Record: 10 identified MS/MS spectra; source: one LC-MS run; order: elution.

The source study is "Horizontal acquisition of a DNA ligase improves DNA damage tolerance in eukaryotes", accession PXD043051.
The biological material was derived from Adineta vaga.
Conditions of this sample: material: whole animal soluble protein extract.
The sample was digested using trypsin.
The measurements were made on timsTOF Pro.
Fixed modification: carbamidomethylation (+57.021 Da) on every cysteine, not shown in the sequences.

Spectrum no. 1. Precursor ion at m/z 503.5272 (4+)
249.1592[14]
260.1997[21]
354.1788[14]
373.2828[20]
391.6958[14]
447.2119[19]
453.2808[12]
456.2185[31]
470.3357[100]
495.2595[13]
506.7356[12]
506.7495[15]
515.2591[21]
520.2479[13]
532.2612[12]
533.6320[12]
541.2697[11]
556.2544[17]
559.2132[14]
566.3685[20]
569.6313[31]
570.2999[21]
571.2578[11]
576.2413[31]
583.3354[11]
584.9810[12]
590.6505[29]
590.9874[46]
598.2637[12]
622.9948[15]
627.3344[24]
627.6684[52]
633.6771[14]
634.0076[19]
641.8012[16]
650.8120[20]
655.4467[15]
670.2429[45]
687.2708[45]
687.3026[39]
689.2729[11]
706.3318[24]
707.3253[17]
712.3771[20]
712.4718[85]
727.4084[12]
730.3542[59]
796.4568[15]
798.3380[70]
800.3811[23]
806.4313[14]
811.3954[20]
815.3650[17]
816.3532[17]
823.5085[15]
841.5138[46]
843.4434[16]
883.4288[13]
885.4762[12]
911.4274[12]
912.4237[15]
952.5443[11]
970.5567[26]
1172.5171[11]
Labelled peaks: 470.34 -> y4 | 712.47 -> y7 | 841.51 -> y8 | 590.99 -> y16+++ 13C | 456.22 -> b8-NH3++ | 590.65 -> y16+++ | 970.56 -> y9 | 515.26 -> internal DRDK | 260.20 -> y2 | 373.28 -> y3 | 811.40 -> b15-NH3++ | 707.33 -> b13++ | 641.80 -> b11-NH3++ | 823.51 -> y8-H2O | 655.45 -> y6 | 885.48 -> y16++ | 911.43 -> b8-NH3 | 952.54 -> y9-H2O
Leading candidate: LQGDDRDKLEEGGKPLLK
Posterior probability: 99%
Other candidates: none

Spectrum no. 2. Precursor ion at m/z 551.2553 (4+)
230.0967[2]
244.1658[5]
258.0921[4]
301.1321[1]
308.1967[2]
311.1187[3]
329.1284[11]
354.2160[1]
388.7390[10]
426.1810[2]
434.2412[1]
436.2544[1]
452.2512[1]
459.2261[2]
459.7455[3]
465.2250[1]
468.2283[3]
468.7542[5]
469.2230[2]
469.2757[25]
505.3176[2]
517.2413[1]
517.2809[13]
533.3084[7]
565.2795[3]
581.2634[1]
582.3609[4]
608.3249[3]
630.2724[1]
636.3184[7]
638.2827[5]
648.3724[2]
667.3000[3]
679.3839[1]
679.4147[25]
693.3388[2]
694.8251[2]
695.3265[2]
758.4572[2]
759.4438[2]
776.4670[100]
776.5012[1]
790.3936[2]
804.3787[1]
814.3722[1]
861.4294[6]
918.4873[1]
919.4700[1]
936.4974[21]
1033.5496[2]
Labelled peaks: 638.28 -> y10++ | 667.30 -> b6 | 695.33 -> y11++ 13C | 694.83 -> y11++ | 459.23 -> y7++ | 814.37 -> b7 | 581.26 -> y9++
Leading candidate: MAQHQAFLNEDENDRLDR
Posterior probability: 90%
Other candidates: none

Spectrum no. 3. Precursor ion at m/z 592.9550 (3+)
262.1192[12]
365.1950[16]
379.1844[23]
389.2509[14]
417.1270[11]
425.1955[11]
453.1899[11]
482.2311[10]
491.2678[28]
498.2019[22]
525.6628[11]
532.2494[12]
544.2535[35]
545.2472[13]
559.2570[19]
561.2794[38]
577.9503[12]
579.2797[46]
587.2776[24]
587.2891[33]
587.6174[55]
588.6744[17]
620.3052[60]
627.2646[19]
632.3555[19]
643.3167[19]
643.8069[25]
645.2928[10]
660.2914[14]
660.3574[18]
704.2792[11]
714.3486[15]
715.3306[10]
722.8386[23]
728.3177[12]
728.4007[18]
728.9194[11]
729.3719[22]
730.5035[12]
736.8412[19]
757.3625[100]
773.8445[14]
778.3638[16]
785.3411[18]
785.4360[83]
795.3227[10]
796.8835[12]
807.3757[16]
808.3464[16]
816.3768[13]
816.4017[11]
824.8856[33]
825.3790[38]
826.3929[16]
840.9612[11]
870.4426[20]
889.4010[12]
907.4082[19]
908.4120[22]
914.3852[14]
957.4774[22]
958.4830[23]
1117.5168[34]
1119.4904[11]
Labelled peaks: 757.36 -> y6 | 620.31 -> y5 | 579.28 -> b10++ | 561.28 -> b5 | 544.25 -> b5-NH3 | 1117.52 -> y9 | 824.89 -> y14++ | 491.27 -> y4 | 643.81 -> b11++ | 587.28 -> prec-NH3+++ | 379.18 -> y6++ | 958.48 -> y8 13C | 722.84 -> y12++ | 957.48 -> y8 | 870.44 -> y7 | 907.41 -> b8 | 559.26 -> y9++ | 736.84 -> b12++ | 632.36 -> a6 | 643.32 -> b6-NH3 | 660.36 -> b6 | 778.36 -> b13-H2O++ | 807.38 -> b14-NH3++ | 816.38 -> y14-NH3++ | 262.12 -> internal FN | 889.40 -> b8-H2O | 728.32 -> b12-NH3++ | 453.19 -> internal HEW
Leading candidate: KGFNNVCSIHEWTGK
Posterior probability: 99%
Other candidates: none

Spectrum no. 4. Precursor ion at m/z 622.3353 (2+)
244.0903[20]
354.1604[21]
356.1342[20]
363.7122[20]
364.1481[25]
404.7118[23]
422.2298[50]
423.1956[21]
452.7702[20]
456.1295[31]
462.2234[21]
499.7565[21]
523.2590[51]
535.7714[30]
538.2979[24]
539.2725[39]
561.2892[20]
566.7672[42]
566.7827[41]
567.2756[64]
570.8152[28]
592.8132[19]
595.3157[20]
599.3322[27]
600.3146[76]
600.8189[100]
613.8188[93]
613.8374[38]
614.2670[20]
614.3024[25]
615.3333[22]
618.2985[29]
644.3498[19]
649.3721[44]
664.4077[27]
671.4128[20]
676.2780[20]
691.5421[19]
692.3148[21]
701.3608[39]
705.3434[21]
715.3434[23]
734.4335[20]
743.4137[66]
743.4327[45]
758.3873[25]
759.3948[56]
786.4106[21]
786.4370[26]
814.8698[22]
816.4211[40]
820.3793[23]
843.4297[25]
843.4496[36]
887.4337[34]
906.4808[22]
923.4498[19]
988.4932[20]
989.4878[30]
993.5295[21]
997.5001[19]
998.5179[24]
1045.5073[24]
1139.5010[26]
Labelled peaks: 613.82 -> prec-NH3++ | 600.31 -> y4 | 743.41 -> b6 | 701.36 -> y5 | 887.43 -> y6 | 535.77 -> y8-NH3++ | 906.48 -> b7 | 988.49 -> y7 | 644.35 -> b5
Leading candidate: RVTWTVYYR
Posterior probability: 99%
Other candidates: none

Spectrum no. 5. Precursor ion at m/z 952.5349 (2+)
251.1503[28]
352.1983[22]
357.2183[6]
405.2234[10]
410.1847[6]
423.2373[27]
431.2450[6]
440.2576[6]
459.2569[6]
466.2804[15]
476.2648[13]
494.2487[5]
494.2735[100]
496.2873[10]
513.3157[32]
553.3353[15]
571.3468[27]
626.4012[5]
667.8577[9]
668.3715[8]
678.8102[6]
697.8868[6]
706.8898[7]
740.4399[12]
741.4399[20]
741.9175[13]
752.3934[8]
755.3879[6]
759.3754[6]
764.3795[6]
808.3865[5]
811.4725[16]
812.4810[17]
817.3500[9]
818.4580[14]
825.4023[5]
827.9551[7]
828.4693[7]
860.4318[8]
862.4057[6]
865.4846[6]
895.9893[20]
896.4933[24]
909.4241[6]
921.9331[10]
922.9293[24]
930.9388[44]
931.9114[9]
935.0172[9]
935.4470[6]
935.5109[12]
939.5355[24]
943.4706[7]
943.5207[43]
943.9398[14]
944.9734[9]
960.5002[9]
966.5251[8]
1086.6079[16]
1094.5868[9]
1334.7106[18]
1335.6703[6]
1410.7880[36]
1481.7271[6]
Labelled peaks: 494.27 -> b5 | 943.52 -> prec-H2O++ | 1410.79 -> y14 | 513.32 -> y5 | 251.15 -> b2 | 423.24 -> b4 | 939.54 -> y10 | 896.49 -> y18++ 13C | 352.20 -> b3 | 895.99 -> y18++ | 812.48 -> y9 13C | 811.47 -> y9 | 1086.61 -> y11 | 466.28 -> a5 | 818.46 -> b8 | 476.26 -> b5-H2O | 740.44 -> y8 | 405.22 -> b4-H2O | 496.29 -> y5-NH3 | 865.48 -> b18++ | 626.40 -> y6
Leading candidate: LHTAAPNLFQAGGLPAGLR
Posterior probability: 99%
Other candidates: none

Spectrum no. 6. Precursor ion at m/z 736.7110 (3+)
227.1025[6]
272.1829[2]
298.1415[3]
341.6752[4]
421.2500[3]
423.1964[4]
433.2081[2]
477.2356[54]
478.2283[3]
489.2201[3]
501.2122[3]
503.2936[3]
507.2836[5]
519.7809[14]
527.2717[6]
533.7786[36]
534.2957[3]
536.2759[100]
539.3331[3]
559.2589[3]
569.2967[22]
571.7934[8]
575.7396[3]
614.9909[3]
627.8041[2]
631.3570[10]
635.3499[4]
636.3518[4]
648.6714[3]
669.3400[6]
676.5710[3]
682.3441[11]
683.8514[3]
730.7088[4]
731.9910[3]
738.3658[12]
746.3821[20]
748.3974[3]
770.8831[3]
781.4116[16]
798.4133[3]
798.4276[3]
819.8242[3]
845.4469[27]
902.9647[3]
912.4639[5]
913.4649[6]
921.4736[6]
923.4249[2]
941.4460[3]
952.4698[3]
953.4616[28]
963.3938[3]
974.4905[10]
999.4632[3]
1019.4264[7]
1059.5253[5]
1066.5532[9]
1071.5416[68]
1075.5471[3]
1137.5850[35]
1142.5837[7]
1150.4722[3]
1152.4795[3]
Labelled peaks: 536.28 -> y9++ | 1071.54 -> y9 | 477.24 -> b8++ | 533.78 -> b9++ | 1137.59 -> b10 | 953.46 -> b8 | 845.45 -> y7 | 569.30 -> b10++ | 746.38 -> y6 | 781.41 -> b6 | 682.34 -> b5 | 974.49 -> y8 | 631.36 -> y5 | 1066.55 -> b9 | 571.79 -> y10++ | 1142.58 -> y10 | 527.27 -> y9-H2O++ | 227.10 -> internal PE | 730.71 -> prec-H2O+++ | 341.68 -> b5++ | 298.14 -> internal APE | 503.29 -> y4
Leading candidate: HFHIFVGDLAPEVDQNTIR
Posterior probability: 99%
Other candidates: none
Probable co-eluting peptide: STNTKDDAEGMFNYDVFVR, charge 3, m/z 737.00; its peaks: 635.35 -> y5 | 798.41 -> y6 | 912.46 -> y7 | 1019.43 -> b10 | 1059.53 -> y8 | 1150.47 -> b11

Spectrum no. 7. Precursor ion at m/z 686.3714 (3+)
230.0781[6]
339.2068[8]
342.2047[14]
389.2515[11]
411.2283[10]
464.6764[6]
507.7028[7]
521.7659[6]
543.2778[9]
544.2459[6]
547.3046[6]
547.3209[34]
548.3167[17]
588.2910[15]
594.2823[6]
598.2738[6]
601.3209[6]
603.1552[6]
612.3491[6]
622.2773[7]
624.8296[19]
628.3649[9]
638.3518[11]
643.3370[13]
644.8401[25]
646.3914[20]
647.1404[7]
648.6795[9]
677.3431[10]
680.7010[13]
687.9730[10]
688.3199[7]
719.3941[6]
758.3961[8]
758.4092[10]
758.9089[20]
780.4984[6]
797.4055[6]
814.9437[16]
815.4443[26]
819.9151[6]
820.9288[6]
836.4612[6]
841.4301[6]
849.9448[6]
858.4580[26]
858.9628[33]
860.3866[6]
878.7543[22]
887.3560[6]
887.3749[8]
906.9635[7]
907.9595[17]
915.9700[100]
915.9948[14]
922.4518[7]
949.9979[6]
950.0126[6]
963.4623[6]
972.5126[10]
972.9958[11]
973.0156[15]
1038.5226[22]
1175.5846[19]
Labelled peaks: 915.97 -> y16++ | 547.32 -> y5 | 858.96 -> y15++ 13C | 858.46 -> y15++ | 815.44 -> y14++ 13C | 644.84 -> y11++ | 1038.52 -> y9 | 646.39 -> y6 | 624.83 -> b11++ | 1175.58 -> y10 | 814.94 -> y14++ | 588.29 -> y10++ | 973.02 -> y17++ 13C | 342.20 -> b3 | 680.70 -> prec-NH3+++ | 389.25 -> y3 | 638.35 -> b6-H2O | 972.51 -> y17++ | 411.23 -> b4-H2O | 648.68 -> y17+++ | 758.40 -> y13++ | 906.96 -> y16-H2O++ | 849.94 -> y15-NH3++ | 230.08 -> internal DN
Leading candidate: LLDSINILHDNYVGTLTR
Posterior probability: 99%
Other candidates: none

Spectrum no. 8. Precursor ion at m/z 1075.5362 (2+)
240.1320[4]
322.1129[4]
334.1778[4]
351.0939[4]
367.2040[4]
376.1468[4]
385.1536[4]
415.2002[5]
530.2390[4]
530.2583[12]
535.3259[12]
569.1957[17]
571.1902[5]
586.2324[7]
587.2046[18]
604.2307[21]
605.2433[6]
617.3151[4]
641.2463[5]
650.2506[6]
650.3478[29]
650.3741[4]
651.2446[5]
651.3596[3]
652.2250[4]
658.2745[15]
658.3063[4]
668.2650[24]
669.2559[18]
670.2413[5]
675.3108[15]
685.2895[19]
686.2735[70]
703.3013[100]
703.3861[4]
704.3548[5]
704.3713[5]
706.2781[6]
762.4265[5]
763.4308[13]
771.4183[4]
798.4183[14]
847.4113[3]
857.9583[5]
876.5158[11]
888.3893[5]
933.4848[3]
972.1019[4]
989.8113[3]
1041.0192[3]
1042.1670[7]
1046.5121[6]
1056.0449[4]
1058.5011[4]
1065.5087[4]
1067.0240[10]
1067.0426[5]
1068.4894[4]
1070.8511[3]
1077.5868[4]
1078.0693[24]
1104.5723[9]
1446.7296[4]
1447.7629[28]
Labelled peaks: 530.26 -> y4 | 1067.02 -> prec-NH3++ | 1104.57 -> y9 | 1046.51 -> b9 | 704.35 -> b6 | 367.20 -> y3 | 334.18 -> b3 | 1446.73 -> y12
Leading candidate: IGYIEQDNIVYNVVYGYK
Posterior probability: 90%
Other candidates: none

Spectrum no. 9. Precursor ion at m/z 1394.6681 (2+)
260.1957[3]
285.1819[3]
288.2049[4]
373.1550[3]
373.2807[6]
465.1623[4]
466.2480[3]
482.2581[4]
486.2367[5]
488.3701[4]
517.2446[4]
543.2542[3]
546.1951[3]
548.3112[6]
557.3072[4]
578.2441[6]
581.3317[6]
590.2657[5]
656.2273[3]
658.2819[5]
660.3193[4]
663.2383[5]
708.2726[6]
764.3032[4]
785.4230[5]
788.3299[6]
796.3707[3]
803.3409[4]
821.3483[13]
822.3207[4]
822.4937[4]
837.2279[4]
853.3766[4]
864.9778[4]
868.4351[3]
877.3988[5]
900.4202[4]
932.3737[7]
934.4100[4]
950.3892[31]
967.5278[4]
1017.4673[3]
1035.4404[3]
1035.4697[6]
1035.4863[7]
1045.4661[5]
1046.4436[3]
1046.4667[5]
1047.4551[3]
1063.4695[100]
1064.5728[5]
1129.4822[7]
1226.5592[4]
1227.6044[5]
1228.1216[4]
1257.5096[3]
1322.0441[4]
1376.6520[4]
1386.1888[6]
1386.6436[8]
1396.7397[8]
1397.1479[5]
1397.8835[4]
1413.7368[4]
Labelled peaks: 1063.47 -> b9 | 950.39 -> b8 | 821.35 -> b7 | 932.37 -> b8-H2O | 373.28 -> y3 | 708.27 -> b6 | 1046.47 -> b9-H2O 13C | 1064.57 -> y9 | 486.24 -> internal EWGI | 1045.47 -> b9-H2O | 1227.60 -> y10 | 1413.74 -> y12 | 465.16 -> b4 | 803.34 -> b7-H2O | 260.20 -> y2
Leading candidate: YDGEWGIEIPQSSVYNDDYALILK
Posterior probability: 90%
Other candidates: none

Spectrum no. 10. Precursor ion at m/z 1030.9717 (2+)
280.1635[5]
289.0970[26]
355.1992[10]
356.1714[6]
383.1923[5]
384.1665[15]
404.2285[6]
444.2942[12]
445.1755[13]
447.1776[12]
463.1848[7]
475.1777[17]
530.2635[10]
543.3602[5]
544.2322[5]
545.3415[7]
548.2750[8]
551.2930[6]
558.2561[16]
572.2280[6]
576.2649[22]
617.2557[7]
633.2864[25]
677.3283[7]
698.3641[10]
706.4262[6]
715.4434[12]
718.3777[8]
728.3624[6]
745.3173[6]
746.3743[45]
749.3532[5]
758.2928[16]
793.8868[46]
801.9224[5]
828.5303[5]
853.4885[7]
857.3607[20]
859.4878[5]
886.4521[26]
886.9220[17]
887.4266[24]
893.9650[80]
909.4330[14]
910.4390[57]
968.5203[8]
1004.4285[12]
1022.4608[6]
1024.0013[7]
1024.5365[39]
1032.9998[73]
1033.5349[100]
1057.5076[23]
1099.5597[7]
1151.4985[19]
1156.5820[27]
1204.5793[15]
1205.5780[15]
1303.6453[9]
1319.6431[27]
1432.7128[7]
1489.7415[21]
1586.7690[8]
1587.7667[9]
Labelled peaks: 910.44 -> y7 | 793.89 -> y13++ | 289.10 -> b3 | 887.43 -> y14++ 13C | 1057.51 -> y8 | 857.36 -> b8 | 1151.50 -> b10 | 886.92 -> y14++ | 475.18 -> b4 | 758.29 -> b7 | 1205.58 -> y9 13C | 1204.58 -> y9 | 447.18 -> a4 | 1004.43 -> b9 | 530.26 -> internal PGEVF | 698.36 -> y5 | 1303.65 -> y10 | 1587.77 -> y13 13C | 1586.77 -> y13 | 677.33 -> internal PGEVFF | 1022.46 -> prec-NH3++ | 551.29 -> y4 | 572.23 -> b5 | 404.23 -> y3 | 383.19 -> internal PGEV | 544.23 -> a5
Leading candidate: GACWPGEVFFPDFFTQR
Posterior probability: 99%
Other candidates: none